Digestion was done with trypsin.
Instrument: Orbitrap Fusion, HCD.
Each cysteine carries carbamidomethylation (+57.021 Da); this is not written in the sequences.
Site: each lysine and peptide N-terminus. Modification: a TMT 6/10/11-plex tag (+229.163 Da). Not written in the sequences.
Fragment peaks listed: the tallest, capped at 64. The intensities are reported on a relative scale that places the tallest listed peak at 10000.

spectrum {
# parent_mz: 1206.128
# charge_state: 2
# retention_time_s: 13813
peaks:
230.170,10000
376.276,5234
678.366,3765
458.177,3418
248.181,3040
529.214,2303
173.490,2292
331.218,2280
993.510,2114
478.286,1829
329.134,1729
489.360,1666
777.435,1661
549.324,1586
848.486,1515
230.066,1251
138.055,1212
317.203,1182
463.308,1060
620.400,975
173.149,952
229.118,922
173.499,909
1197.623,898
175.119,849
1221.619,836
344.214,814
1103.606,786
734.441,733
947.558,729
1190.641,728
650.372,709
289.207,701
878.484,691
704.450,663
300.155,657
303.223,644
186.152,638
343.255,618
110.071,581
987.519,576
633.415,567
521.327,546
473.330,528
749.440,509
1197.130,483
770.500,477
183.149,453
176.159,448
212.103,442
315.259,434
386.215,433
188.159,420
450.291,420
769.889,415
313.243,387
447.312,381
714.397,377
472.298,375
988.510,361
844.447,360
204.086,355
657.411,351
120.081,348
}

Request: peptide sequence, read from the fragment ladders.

The uncharged mass of the precursor at m/z 1206.128 (2+) is 2410.241 Da.

y ladder as read from the C-terminus, with water plus a proton (19.018) as the base:
y1 376.276: +357.258 = K(+229.16)
y2 489.360: +113.084 = L/I
y3 620.400: +131.040 = M
y4 734.441: +114.041 = N
y5 848.486: +114.045 = N
y6 947.558: +99.072 = V
y8 1190.641: +243.083 = a gap that may be D + Q, or E + N, or G + W (this step gives no order)
Whole peptide (MH+) minus the last y ion: 1220.61 = a gap (residues unknown)

We read the b series from the N-terminus, starting from a proton (1.007):
b1 331.218: +330.211 = T with the terminal +229.16
b2 478.286: +147.068 = F
b3 549.324: +71.038 = A
b4 678.366: +129.042 = E
b5 777.435: +99.069 = V
b6 878.484: +101.049 = T
b7 993.510: +115.026 = D
b9 1221.619: +228.109 = a gap that may be D + L/I, or E + V, or M + P (this step gives no order)

Sequence with mass gaps: TFAEVTD[gap 228.109][gap 243.083]VNNMLK. L stands for leucine or isoleucine, which have the same mass.

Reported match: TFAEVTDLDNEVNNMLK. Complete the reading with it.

Gap 228.109 -> LD (228.111)
Gap 243.083 -> NE (243.086)
The peptide's calculated mass is 2410.246 Da.

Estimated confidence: 99%
Matched peaks:
- 120.08: Imm-F
- 230.17: whole tag
- 300.16: AEV internal
- 303.22: a1
- 331.22: b1
- 376.28: y1
- 450.29: a2
- 478.29: b2
- 489.36: y2
- 521.33: a3
- 549.32: b3
- 620.40: y3
- 650.37: a4
- 678.37: b4
- 734.44: y4
- 749.44: a5
- 777.44: b5
- 848.49: y5
- 878.48: b6
- 947.56: y6
- 993.51: b7
- 1190.64: y8
- 1197.13: parent-18(2+)
- 1197.62: parent-17(2+)
- 1221.62: b9